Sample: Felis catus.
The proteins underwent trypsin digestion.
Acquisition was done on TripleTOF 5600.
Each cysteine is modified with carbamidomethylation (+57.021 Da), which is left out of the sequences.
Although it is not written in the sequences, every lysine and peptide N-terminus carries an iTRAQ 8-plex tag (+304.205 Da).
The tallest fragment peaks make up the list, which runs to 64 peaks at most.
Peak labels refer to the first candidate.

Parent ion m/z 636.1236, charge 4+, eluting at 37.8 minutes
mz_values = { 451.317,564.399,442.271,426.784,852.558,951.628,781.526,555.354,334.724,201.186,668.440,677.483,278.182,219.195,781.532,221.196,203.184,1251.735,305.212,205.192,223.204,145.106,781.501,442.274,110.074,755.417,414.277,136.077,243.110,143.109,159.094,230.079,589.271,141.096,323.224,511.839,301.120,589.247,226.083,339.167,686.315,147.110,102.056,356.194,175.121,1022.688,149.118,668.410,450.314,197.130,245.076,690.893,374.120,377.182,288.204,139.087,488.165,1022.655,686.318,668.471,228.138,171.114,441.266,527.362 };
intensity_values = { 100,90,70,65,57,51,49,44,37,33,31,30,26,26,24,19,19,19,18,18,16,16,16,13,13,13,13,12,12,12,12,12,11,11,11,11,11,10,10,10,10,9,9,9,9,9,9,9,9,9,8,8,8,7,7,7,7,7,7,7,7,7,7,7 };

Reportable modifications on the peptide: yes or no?
Modifications to report: none.

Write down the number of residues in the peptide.
Residues: 17.

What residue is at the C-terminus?
K, lysine.

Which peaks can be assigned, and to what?
451.32 (y1), 564.40 (y2), 442.27 (b1), 426.78 (b5^2), 852.56 (b5), 951.63 (b6), 781.53 (b4), 555.35 (b2), 334.72 (b3^2), 668.44 (b3), 677.48 (y3), 278.18 (b2^2), 1251.74 (b9), 305.21 (intact tag), 110.07 (immonium H), 755.42 (b11^2), 414.28 (a1), 243.11 (internal NQ), 230.08 (internal ND), 511.84 (b7^2), 102.06 (immonium E), 356.19 (internal LNQ), 245.08 (internal DE), 690.89 (b10^2), 374.12 (internal DEE), 488.17 (internal NDEE), 1022.66 (b7), 171.11 (internal AV), 527.36 (a2)

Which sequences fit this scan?
HILLAVANDEELNQLLK
ID confidence: 0.99
Competing matches: none

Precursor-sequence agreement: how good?
Taking 636.1270 as the calculated m/z, the error equals -5.3 ppm.

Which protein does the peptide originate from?
Macro domain-containing protein (MACROH2A1, A0ABI7XP10), residues 89 to 105; number of other genes with the same peptide: 1.

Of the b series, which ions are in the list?
b1, b2, b3, b4, b5, b6, b7, b9, b10 and b11.

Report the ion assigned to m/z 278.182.
Peak m/z 278.182 -> b2^2: the first 2 residues (HI), charge 2+.